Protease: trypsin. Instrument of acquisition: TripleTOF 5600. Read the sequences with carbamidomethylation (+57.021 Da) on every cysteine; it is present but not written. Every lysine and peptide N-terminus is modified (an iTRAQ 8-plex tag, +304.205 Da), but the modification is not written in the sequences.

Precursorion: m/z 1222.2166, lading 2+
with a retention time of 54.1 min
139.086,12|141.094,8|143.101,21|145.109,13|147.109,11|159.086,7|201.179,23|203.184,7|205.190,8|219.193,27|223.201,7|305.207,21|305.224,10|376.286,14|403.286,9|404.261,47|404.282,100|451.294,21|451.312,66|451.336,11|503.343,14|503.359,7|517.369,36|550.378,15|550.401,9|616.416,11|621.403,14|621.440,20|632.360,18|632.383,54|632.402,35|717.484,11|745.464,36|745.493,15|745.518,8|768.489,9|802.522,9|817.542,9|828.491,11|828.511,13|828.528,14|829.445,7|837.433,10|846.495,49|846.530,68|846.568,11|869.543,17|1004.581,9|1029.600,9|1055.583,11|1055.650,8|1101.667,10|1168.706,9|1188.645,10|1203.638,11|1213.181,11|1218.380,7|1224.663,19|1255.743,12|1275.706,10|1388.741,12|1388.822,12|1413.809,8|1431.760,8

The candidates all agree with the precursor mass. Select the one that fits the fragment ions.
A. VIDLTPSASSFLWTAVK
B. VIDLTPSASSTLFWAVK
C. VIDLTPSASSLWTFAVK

Answer: C
Series b and y, matched ions: 12 for A, 12 for B and 14 for C.

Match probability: 99%
Explained peaks: {"451.312": "y(1)", "550.378": "y(2)", "768.489": "y(4)", "869.543": "y(5)", "1168.706": "y(7)", "1255.743": "y(8)", "1413.809": "y(10)", "404.282": "b(1)", "517.369": "b(2)", "632.383": "b(3)", "745.464": "b(4)", "846.530": "b(5)", "1101.667": "b(8)", "1275.706": "b(10)", "828.511": "b(5)-18", "376.286": "a(1)", "717.484": "a(4)", "1213.181": "prec-18^2"}